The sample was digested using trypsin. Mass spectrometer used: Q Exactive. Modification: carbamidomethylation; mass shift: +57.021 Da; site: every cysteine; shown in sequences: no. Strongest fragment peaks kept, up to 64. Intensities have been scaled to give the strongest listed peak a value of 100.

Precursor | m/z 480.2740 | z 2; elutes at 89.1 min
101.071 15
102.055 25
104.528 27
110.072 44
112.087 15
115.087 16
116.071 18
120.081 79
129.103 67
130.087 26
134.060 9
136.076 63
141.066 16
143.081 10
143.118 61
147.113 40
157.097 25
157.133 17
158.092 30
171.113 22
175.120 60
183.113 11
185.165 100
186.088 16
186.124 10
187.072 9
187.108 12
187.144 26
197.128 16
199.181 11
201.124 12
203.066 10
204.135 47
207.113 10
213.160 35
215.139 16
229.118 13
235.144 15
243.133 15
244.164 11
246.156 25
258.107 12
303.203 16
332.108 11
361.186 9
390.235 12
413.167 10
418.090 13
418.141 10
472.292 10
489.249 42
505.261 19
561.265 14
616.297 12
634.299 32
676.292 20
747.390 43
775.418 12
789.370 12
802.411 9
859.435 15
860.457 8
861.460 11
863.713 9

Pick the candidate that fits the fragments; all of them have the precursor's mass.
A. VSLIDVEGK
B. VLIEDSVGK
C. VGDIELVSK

B fits best.

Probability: 0.99
Fragment annotation: Imm-E at 102.055, y(1)-H2O at 129.103, y(1)-NH3 at 130.087, y(1) at 147.113, a(2) at 185.165, y(2)-H2O at 186.124, y(2)-NH3 at 187.108, y(2) at 204.135, b(2) at 213.160, y(3) at 303.203, internal-EDS at 332.108, y(4) at 390.235, y(5) at 505.261, y(6)-H2O at 616.297, y(6) at 634.299, y(7) at 747.390